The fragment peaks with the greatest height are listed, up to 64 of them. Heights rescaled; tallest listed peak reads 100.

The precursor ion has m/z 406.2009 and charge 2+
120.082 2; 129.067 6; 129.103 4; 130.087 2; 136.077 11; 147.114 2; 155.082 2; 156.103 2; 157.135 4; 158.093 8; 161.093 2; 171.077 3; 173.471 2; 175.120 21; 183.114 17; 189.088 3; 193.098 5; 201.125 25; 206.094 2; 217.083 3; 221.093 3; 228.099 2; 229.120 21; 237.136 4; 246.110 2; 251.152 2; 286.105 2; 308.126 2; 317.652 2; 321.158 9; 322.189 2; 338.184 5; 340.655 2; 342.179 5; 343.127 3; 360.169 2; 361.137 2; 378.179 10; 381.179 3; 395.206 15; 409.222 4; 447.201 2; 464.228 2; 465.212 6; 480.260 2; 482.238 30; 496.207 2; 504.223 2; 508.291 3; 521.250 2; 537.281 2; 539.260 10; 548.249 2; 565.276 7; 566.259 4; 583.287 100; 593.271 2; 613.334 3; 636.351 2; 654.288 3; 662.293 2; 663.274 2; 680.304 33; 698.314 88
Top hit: IDTSGYR, 99%
Modified residues: none; Elemental formula: C34H54N10O13; Calculated mass: 810.3872 Da; Share of listed intensity explained: 79%; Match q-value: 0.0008; Protein: 3-oxoacyl-[acyl-carrier-protein] synthase 2 (fabF, Q1Q2X4); Cleavage: one end was not made by the enzyme; Stretches of unproven order: none
Matched peaks: imm. Y 136.08, y1-NH3 158.09, TS-CO internal 161.09, TS-H2O internal 171.08, y1 175.12, TS internal 189.09, GY-CO internal 193.10, a2 201.13, DT internal 217.08, GY internal 221.09, TSG-H2O internal 228.10, b2 229.12, TSG internal 246.11, SGY internal 308.13, y2-NH3 321.16, y2 338.18, y6-H2O++ 340.66, DTSG internal 361.14, y3-NH3 378.18, y3 395.21, y4-H2O 464.23, y4-NH3 465.21, y4 482.24, y5-H2O 565.28, y5-NH3 566.26, y5 583.29, y6-H2O 680.30, y6 698.31

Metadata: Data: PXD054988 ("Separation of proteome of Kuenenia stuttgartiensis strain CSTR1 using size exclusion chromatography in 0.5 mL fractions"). The sample under study is from Candidatus Kuenenia stuttgartensis. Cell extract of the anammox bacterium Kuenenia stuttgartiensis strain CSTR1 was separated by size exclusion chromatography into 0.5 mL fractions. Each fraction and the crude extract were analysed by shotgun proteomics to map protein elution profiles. Sample details: run type: fraction series; strain: CSTR1; material: cell extract; extract: size exclusion fraction F17 (0.5 mL); fraction: F17. Digestion enzyme: trypsin. Recorded with HCD fragmentation (instrument: Orbitrap Fusion).